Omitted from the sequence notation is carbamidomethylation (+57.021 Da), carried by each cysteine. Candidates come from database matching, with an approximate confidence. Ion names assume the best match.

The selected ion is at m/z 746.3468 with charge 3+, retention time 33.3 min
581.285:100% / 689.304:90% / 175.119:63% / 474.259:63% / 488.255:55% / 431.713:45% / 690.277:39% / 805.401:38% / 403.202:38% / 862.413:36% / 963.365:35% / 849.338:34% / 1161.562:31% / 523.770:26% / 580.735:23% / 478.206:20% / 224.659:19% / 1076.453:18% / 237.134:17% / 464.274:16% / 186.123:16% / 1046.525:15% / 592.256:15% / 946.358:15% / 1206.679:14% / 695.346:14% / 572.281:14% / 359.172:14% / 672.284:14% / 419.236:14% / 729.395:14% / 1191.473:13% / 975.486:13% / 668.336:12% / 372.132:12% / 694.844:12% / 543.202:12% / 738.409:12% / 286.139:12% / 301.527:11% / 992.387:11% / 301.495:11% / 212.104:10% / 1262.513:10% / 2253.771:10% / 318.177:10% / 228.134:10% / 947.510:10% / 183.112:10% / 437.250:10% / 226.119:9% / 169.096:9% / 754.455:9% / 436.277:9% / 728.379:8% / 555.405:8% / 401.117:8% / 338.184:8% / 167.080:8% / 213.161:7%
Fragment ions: 318.177 [y3 +GNK], 478.206 [y4 +C], 592.256 [y5 +N], 689.304 [y6 +P], 849.338 [y7 +C], 963.365 [y8 +N], 1076.453 [y9 +L], 1191.473 [y10 +D], 1262.513 [y11 +A], 464.274 [b4], 805.401 [b7 +PEN[Deamidated]], 403.202 [b7 2+], 862.413 [b8 +G], 431.713 [b8 2+], 975.486 [b9 +L], 488.255 [b9 2+], 1046.525 [b10 +A], 523.770 [b10 2+], 1161.562 [b11 +D], 581.285 [b11 2+], 694.844 [b13 2+ +LN], 672.284 [y6-NH3], 946.358 [y8-NH3], 572.281 [b11-H2O 2+], 436.277 [a4], 212.104 [PN internal], 228.134 [LN internal], 286.139 [N[Deamidated]GL internal], 372.132 [NCP internal], 695.346 [b13 2+ iso1]
Peptide matches:
#1 HGRLPEN[Deamidated]GLADLNCPNCGNK: 95%
Elemental formula: C90H145N31O32S2
Monoisotopic mass: 2236.0113 Da
Intensity explained: 62%
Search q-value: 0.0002
Protein match: Glycine--tRNA ligase (glyQS, A0ABY6I847)
Residues: 111-130
Observed mass: 2236.019 Da
Order taken from the database: H1-L4, P5-N7, G18-K20

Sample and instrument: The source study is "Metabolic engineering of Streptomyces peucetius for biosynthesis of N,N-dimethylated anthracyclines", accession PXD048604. Organism(s): Streptomyces peucetius subsp. caesius. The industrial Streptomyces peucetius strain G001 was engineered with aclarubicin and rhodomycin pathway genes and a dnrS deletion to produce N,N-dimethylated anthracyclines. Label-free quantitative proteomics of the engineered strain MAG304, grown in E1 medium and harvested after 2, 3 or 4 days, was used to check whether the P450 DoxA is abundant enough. The protease here was trypsin. Spectra were acquired by HCD fragmentation; the instrument was Q Exactive HF.